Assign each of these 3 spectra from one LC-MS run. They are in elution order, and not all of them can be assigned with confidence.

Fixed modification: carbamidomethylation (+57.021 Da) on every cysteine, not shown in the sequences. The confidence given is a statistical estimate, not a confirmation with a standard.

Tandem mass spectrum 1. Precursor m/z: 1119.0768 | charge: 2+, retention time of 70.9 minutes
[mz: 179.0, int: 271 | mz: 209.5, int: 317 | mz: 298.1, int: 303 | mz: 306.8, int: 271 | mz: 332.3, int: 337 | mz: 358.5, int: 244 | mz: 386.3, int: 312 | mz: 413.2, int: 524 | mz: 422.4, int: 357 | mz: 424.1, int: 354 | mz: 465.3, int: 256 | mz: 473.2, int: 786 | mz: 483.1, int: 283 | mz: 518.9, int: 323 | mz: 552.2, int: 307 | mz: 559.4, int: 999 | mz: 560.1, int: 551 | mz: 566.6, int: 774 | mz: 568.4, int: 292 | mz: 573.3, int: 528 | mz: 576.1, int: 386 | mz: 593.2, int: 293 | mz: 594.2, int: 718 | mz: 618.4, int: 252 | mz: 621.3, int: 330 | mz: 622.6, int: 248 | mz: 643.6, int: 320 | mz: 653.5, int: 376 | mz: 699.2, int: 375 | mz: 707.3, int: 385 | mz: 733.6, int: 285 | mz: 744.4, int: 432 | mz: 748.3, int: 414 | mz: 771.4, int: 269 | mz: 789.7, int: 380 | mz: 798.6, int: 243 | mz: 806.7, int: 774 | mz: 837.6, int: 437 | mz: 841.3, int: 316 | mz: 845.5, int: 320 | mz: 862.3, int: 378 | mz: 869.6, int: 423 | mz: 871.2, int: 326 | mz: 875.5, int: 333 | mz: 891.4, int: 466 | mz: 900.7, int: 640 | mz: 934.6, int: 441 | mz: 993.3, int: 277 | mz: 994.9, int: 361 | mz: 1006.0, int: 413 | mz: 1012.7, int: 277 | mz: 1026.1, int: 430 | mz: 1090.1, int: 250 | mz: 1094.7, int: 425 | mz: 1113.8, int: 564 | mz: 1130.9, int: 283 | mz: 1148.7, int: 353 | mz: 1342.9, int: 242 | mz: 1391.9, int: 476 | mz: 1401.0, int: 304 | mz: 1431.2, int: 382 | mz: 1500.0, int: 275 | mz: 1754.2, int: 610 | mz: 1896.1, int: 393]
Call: LVHDELVQTLGGESAQPSLDK as its M+1 isotope
Match confidence: 0.90
Runners-up: nothing close
Theoretical neutral mass: 2235.1383 Da
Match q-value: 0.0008
Identified fragments:
[mz: 179.0, int: 271 [none] | mz: 209.5, int: 317 [none] | mz: 298.1, int: 303 [none] | mz: 306.8, int: 271 [none] | mz: 332.3, int: 337 [b3-H2O] | mz: 358.5, int: 244 [y3-NH3] | mz: 386.3, int: 312 [none] | mz: 413.2, int: 524 [none] | mz: 422.4, int: 357 [none] | mz: 424.1, int: 354 [none] | mz: 465.3, int: 256 [b4] | mz: 473.2, int: 786 [none] | mz: 483.1, int: 283 [none] | mz: 518.9, int: 323 [none] | mz: 552.2, int: 307 [none] | mz: 559.4, int: 999 [y5] | mz: 560.1, int: 551 [none] | mz: 566.6, int: 774 [none] | mz: 568.4, int: 292 [none] | mz: 573.3, int: 528 [none] | mz: 576.1, int: 386 [none] | mz: 593.2, int: 293 [none] | mz: 594.2, int: 718 [b5] | mz: 618.4, int: 252 [none] | mz: 621.3, int: 330 [none] | mz: 622.6, int: 248 [none] | mz: 643.6, int: 320 [none] | mz: 653.5, int: 376 [none] | mz: 699.2, int: 375 [none] | mz: 707.3, int: 385 [b6] | mz: 733.6, int: 285 [none] | mz: 744.4, int: 432 [none] | mz: 748.3, int: 414 [none] | mz: 771.4, int: 269 [none] | mz: 789.7, int: 380 [none] | mz: 798.6, int: 243 [none] | mz: 806.7, int: 774 [b7] | mz: 837.6, int: 437 [none] | mz: 841.3, int: 316 [none] | mz: 845.5, int: 320 [y8] | mz: 862.3, int: 378 [none] | mz: 869.6, int: 423 [none] | mz: 871.2, int: 326 [none] | mz: 875.5, int: 333 [none] | mz: 891.4, int: 466 [none] | mz: 900.7, int: 640 [none] | mz: 934.6, int: 441 [b8] | mz: 993.3, int: 277 [none] | mz: 994.9, int: 361 [none] | mz: 1006.0, int: 413 [none] | mz: 1012.7, int: 277 [y19++] | mz: 1026.1, int: 430 [none] | mz: 1090.1, int: 250 [none] | mz: 1094.7, int: 425 [none] | mz: 1113.8, int: 564 [none] | mz: 1130.9, int: 283 [b10-H2O] | mz: 1148.7, int: 353 [b10] | mz: 1342.9, int: 242 [none] | mz: 1391.9, int: 476 [b13] | mz: 1401.0, int: 304 [none] | mz: 1431.2, int: 382 [none] | mz: 1500.0, int: 275 [none] | mz: 1754.2, int: 610 [none] | mz: 1896.1, int: 393 [none]]

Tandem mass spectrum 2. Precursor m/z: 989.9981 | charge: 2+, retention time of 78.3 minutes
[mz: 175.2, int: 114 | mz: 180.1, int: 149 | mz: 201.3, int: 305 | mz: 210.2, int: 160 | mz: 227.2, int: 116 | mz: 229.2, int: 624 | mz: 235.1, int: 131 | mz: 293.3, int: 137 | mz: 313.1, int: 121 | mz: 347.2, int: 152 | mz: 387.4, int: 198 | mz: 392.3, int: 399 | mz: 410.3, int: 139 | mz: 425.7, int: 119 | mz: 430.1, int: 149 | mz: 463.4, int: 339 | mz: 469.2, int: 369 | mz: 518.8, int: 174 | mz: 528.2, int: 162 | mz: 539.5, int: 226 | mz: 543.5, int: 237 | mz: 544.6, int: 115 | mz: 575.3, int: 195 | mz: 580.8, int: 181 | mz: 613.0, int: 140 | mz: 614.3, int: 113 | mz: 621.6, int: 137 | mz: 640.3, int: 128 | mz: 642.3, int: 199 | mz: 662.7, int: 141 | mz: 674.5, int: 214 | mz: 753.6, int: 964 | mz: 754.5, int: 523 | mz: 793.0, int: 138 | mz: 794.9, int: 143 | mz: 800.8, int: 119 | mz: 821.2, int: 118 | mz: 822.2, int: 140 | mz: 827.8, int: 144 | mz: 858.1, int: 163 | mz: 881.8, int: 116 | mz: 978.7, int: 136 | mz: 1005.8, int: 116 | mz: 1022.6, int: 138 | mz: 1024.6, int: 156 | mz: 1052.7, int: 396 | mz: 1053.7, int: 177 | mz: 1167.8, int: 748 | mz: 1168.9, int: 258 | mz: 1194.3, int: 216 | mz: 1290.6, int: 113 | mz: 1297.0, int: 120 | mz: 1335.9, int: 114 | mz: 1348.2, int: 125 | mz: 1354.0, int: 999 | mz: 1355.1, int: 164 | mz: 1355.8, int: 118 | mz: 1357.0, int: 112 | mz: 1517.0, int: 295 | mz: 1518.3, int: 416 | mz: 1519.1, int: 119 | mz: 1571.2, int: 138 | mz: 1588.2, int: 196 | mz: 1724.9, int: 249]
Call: VEYAYGEN(+0.98)GNQPIGVVIR
Match confidence: 0.95
Runners-up: nothing close
Theoretical neutral mass: 1977.9796 Da
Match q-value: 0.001
Identified fragments:
[mz: 175.2, int: 114 [y1] | mz: 180.1, int: 149 [none] | mz: 201.3, int: 305 [a2] | mz: 210.2, int: 160 [none] | mz: 227.2, int: 116 [none] | mz: 229.2, int: 624 [b2] | mz: 235.1, int: 131 [none] | mz: 293.3, int: 137 [none] | mz: 313.1, int: 121 [none] | mz: 347.2, int: 152 [none] | mz: 387.4, int: 198 [y3] | mz: 392.3, int: 399 [b3] | mz: 410.3, int: 139 [none] | mz: 425.7, int: 119 [none] | mz: 430.1, int: 149 [none] | mz: 463.4, int: 339 [b4] | mz: 469.2, int: 369 [none] | mz: 518.8, int: 174 [none] | mz: 528.2, int: 162 [none] | mz: 539.5, int: 226 [none] | mz: 543.5, int: 237 [y5] | mz: 544.6, int: 115 [y5 isotope] | mz: 575.3, int: 195 [none] | mz: 580.8, int: 181 [none] | mz: 613.0, int: 140 [none] | mz: 614.3, int: 113 [none] | mz: 621.6, int: 137 [none] | mz: 640.3, int: 128 [none] | mz: 642.3, int: 199 [none] | mz: 662.7, int: 141 [none] | mz: 674.5, int: 214 [none] | mz: 753.6, int: 964 [y7] | mz: 754.5, int: 523 [y7 isotope] | mz: 793.0, int: 138 [none] | mz: 794.9, int: 143 [none] | mz: 800.8, int: 119 [none] | mz: 821.2, int: 118 [none] | mz: 822.2, int: 140 [none] | mz: 827.8, int: 144 [none] | mz: 858.1, int: 163 [none] | mz: 881.8, int: 116 [y8] | mz: 978.7, int: 136 [y9-NH3] | mz: 1005.8, int: 116 [none] | mz: 1022.6, int: 138 [none] | mz: 1024.6, int: 156 [none] | mz: 1052.7, int: 396 [y10] | mz: 1053.7, int: 177 [y10 isotope] | mz: 1167.8, int: 748 [y11] | mz: 1168.9, int: 258 [y11 isotope] | mz: 1194.3, int: 216 [none] | mz: 1290.6, int: 113 [none] | mz: 1297.0, int: 120 [none] | mz: 1335.9, int: 114 [y13-H2O] | mz: 1348.2, int: 125 [none] | mz: 1354.0, int: 999 [y13] | mz: 1355.1, int: 164 [y13 isotope] | mz: 1355.8, int: 118 [none] | mz: 1357.0, int: 112 [none] | mz: 1517.0, int: 295 [y14] | mz: 1518.3, int: 416 [none] | mz: 1519.1, int: 119 [none] | mz: 1571.2, int: 138 [none] | mz: 1588.2, int: 196 [none] | mz: 1724.9, int: 249 [none]]

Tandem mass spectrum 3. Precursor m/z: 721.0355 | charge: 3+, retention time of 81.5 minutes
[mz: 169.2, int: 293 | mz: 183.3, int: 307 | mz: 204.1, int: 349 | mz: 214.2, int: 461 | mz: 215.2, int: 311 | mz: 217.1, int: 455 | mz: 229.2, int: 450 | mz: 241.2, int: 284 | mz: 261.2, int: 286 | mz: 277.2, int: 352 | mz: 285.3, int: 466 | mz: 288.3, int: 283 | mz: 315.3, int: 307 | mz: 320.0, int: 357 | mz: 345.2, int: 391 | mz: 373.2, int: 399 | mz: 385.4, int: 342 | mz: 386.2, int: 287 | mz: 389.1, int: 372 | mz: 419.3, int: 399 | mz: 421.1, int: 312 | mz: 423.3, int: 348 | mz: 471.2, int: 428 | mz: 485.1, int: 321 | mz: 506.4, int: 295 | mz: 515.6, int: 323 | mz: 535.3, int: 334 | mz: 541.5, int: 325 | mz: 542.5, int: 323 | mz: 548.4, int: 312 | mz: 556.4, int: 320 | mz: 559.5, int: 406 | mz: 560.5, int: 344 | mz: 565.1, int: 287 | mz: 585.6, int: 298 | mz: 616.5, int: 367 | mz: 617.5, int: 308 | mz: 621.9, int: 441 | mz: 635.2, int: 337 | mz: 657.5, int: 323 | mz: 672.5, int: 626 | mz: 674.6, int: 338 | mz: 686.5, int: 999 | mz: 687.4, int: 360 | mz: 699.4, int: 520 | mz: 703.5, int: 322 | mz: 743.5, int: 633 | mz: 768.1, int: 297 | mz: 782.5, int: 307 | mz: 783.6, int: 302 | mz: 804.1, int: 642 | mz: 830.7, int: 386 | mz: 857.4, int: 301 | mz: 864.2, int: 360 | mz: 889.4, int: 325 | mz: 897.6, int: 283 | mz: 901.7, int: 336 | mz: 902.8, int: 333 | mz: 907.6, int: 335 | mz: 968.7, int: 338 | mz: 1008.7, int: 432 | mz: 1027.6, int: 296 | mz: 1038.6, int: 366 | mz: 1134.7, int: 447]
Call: AAAAVSM(+15.99)GHSGATMASALLTLGR as its M+1 isotope
Match confidence: 0.60
Runners-up: AAAAVSMGHSGATM(+15.99)ASALLTLGR as its M+1 isotope [0.40]
The doubt is over which residue is modified.
Identified fragments for the leading candidate:
[mz: 169.2, int: 293 [none] | mz: 183.3, int: 307 [none] | mz: 204.1, int: 349 [none] | mz: 214.2, int: 461 [b3] | mz: 215.2, int: 311 [none] | mz: 217.1, int: 455 [none] | mz: 229.2, int: 450 [none] | mz: 241.2, int: 284 [none] | mz: 261.2, int: 286 [none] | mz: 277.2, int: 352 [none] | mz: 285.3, int: 466 [b4] | mz: 288.3, int: 283 [none] | mz: 315.3, int: 307 [none] | mz: 320.0, int: 357 [none] | mz: 345.2, int: 391 [y3] | mz: 373.2, int: 399 [none] | mz: 385.4, int: 342 [none] | mz: 386.2, int: 287 [none] | mz: 389.1, int: 372 [none] | mz: 419.3, int: 399 [none] | mz: 421.1, int: 312 [none] | mz: 423.3, int: 348 [none] | mz: 471.2, int: 428 [b6] | mz: 485.1, int: 321 [none] | mz: 506.4, int: 295 [none] | mz: 515.6, int: 323 [none] | mz: 535.3, int: 334 [none] | mz: 541.5, int: 325 [none] | mz: 542.5, int: 323 [none] | mz: 548.4, int: 312 [none] | mz: 556.4, int: 320 [none] | mz: 559.5, int: 406 [y5] | mz: 560.5, int: 344 [none] | mz: 565.1, int: 287 [b13++] | mz: 585.6, int: 298 [none] | mz: 616.5, int: 367 [none] | mz: 617.5, int: 308 [none] | mz: 621.9, int: 441 [none] | mz: 635.2, int: 337 [none] | mz: 657.5, int: 323 [none] | mz: 672.5, int: 626 [y6] | mz: 674.6, int: 338 [none] | mz: 686.5, int: 999 [none] | mz: 687.4, int: 360 [none] | mz: 699.4, int: 520 [none] | mz: 703.5, int: 322 [none] | mz: 743.5, int: 633 [y7 or y15++] | mz: 768.1, int: 297 [none] | mz: 782.5, int: 307 [none] | mz: 783.6, int: 302 [none] | mz: 804.1, int: 642 [none] | mz: 830.7, int: 386 [y8] | mz: 857.4, int: 301 [none] | mz: 864.2, int: 360 [none] | mz: 889.4, int: 325 [none] | mz: 897.6, int: 283 [none] | mz: 901.7, int: 336 [y9] | mz: 902.8, int: 333 [none] | mz: 907.6, int: 335 [none] | mz: 968.7, int: 338 [none] | mz: 1008.7, int: 432 [none] | mz: 1027.6, int: 296 [b12] | mz: 1038.6, int: 366 [none] | mz: 1134.7, int: 447 [none]]

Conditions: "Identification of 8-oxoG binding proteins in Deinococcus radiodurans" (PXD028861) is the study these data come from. Sampled organism(s): Deinococcus radiodurans R1 = ATCC 13939 = DSM 20539. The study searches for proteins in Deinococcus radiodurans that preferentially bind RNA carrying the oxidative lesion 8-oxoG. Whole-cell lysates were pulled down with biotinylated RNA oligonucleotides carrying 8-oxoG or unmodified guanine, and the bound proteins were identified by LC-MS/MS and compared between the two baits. Recorded for this sample: strain: R1 (ATCC 13939); material: whole-cell lysate; genotype: wild type; treatment: 8-oxoG-modified RNA bait; medium: TGY; time: harvested at OD600 0.8; extract: RNA affinity pull-down eluate. Proteolysis was carried out with trypsin. The spectra were recorded with HCD fragmentation. The fragment scans are low resolution (about ±0.5 m/z).